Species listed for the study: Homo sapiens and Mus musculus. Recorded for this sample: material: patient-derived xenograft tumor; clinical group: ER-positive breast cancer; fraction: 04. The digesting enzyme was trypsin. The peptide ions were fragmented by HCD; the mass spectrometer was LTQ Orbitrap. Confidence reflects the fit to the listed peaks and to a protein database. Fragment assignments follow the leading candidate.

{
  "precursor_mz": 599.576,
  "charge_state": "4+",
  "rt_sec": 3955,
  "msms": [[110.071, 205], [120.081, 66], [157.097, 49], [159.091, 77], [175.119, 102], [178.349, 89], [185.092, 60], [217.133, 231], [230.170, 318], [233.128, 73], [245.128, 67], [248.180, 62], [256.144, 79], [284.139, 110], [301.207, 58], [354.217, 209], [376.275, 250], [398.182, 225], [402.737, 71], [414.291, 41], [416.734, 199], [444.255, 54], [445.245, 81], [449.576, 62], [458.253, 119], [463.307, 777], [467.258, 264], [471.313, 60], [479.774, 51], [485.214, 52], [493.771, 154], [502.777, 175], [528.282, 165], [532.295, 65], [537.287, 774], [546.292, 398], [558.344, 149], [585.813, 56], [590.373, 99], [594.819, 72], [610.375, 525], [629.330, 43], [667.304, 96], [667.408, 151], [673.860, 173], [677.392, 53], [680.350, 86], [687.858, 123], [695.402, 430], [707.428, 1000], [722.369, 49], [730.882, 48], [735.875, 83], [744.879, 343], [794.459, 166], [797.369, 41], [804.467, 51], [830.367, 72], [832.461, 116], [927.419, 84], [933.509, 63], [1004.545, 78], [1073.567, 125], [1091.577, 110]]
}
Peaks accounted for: 376.28 -> y_1 | 463.31 -> y_2 | 610.38 -> y_3 | 707.43 -> y_4 | 354.22 -> y_4(2+) | 794.46 -> y_5 | 301.21 -> b_1 | 414.29 -> b_2 | 471.31 -> b_3 | 558.34 -> b_4 | 695.40 -> b_5 | 832.46 -> b_6 | 416.73 -> b_6(2+) | 933.51 -> b_7 | 467.26 -> b_7(2+) | 1004.55 -> b_8 | 502.78 -> b_8(2+) | 1091.58 -> b_9 | 546.29 -> b_9(2+) | 594.82 -> b_10(2+) | 687.86 -> b_11(2+) | 744.88 -> b_12(2+) | 677.39 -> b_5-18 | 458.25 -> b_7-18(2+) | 493.77 -> b_8-18(2+) | 1073.57 -> b_9-18 | 537.29 -> b_9-18(2+) | 585.81 -> b_10-18(2+) | 735.88 -> b_12-18(2+) | 667.41 -> a_5 | 804.47 -> a_6 | 157.10 -> internal-SP-28 | 185.09 -> internal-SP | 217.13 -> internal-PF-28 | 245.13 -> internal-PF | 256.14 -> internal-PW-28 | 284.14 -> internal-PW | 398.18 -> internal-PWN | 445.25 -> internal-LSPF | 485.21 -> internal-SPWN | 110.07 -> imm H | 120.08 -> imm F | 159.09 -> imm W | 230.17 -> tag ion
Candidate: [+229.1629]-ALGSHHTASPWNLSPFSK[+229.1629] (99%)
Backbone bonds with an ion: 17 of 17 | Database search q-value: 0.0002 | From protein: Trans-acting T-cell-specific transcription factor GATA-3 (GATA3, P23771) | Taxon: Homo sapiens